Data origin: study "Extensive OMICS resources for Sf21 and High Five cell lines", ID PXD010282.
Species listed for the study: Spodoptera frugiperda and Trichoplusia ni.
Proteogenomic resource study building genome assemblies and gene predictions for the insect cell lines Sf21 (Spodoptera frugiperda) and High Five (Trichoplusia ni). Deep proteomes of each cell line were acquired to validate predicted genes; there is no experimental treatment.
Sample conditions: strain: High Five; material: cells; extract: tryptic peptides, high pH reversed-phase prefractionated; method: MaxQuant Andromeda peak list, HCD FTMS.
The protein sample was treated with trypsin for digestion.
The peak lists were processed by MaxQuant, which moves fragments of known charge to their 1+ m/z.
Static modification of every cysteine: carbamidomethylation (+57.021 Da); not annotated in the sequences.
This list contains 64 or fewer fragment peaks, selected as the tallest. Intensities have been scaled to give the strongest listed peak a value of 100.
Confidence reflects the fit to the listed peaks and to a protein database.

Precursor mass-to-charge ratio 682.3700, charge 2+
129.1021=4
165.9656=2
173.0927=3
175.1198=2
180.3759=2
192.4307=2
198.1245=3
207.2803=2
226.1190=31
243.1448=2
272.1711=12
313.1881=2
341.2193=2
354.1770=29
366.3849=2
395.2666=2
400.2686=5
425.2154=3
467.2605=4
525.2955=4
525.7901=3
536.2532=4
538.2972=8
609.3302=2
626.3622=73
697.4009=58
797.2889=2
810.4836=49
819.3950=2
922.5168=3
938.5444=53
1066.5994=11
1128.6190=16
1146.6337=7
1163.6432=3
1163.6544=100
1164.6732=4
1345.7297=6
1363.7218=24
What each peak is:
a2	173.09
y1	175.12
internal-PQ-CO	198.12
internal-PQ	226.12
y2	272.17
internal-QLA	313.19
internal-PQQ	354.18
y3	400.27
internal-APQQ	425.22
internal-PQQL	467.26
y9-NH3++	525.30
b5-H2O	536.25
internal-PQQLA	538.30
y5-NH3	609.33
y5	626.36
y6	697.40
y7	810.48
y8	938.54
y9	1066.60
y10-NH3	1146.63
y10	1163.65
Best candidate: EAPQQLAPEKPR, very high, 99%
Chemical formula: C59H98N18O19
Calculated mass: 1362.7256 Da
Share of listed intensity explained: 85%
Observed mass: 1362.725 Da
Residues whose order the peaks leave open: E1-A2, P8-E9